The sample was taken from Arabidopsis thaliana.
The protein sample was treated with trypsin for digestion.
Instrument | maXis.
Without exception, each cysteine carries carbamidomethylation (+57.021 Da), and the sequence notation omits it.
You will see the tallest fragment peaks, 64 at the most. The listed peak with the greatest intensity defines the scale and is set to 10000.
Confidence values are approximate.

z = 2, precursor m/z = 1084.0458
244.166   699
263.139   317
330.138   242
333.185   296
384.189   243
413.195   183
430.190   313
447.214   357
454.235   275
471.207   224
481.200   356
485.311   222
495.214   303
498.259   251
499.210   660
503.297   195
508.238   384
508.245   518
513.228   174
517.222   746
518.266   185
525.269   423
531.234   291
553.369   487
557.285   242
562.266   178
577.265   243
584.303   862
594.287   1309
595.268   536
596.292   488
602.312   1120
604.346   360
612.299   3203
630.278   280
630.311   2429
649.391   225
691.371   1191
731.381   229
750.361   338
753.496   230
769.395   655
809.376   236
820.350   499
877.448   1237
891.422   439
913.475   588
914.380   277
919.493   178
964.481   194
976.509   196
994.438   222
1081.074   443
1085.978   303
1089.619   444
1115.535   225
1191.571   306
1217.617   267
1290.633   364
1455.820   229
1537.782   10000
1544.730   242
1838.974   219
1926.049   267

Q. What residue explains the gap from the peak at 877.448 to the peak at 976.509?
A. The residue mass of valine (V) is 99.068, which matches the gap of 99.061.

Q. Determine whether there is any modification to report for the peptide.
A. None.

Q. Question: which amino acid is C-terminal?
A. Arginine [R].

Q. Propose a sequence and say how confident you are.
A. GGEVSSIPYGMIVWSTGIGTR
Estimated confidence: 99%

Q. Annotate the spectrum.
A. y3 333.185, b5 430.190, b6-H2O 499.210, y5 503.297, b6 517.222, int PYGMI 562.266, y11-NH3 2+ 602.312, y6 604.346, b7-H2O 612.299, b7 630.311, y7 691.371, y14 2+ 769.395, y8 877.448, y9 976.509, y10 1089.619, b12 1191.571, b13 1290.633, y14 1537.782

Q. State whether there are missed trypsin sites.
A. None present.

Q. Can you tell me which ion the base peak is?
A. The signal at m/z 1537.782 is annotated y14: the last 14 residues (PYGMIVWSTGIGTR), charge 1+.

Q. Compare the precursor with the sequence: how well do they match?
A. The computed m/z is 1084.0462; the error is therefore -0.4 ppm.